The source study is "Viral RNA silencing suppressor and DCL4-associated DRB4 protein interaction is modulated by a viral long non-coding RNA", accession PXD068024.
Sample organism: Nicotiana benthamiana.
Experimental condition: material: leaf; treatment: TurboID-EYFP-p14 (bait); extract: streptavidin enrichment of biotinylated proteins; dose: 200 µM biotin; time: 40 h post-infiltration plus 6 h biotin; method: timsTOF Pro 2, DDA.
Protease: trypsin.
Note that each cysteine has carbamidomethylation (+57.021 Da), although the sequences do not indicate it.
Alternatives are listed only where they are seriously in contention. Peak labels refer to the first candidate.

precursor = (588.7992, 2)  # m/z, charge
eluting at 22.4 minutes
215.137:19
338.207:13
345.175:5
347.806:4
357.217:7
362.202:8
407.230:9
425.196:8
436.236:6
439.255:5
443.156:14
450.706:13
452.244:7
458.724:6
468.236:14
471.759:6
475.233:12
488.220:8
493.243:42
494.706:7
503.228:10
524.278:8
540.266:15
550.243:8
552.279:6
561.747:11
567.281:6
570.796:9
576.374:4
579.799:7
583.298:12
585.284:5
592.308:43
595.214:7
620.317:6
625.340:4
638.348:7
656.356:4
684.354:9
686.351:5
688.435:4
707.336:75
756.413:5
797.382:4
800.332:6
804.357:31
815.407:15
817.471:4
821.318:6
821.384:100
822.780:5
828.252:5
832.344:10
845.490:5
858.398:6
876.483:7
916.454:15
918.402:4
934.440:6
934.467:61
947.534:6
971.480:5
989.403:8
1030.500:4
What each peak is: 215.137 [a2], 338.207 [b3-18], 345.175 [y3-17], 362.202 [y3], 452.244 [b4-18], 458.724 [y8-18^2], 475.233 [y4-18], 493.243 [y4], 524.278 [y9^2], 567.281 [b5-18], 579.799 [parent-18^2], 585.284 [b5], 592.308 [y5], 656.356 [a6], 684.354 [b6], 707.336 [y6], 797.382 [b7-18], 804.357 [y7-17], 815.407 [b7], 821.384 [y7], 916.454 [b8], 934.467 [y8], 1030.500 [b9]
Candidates, best first:
#1 ELLNDVMTNK, 0.99
Theoretical neutral mass: 1175.5856 Da
Error: -1.5 ppm
Intensity explained: 63%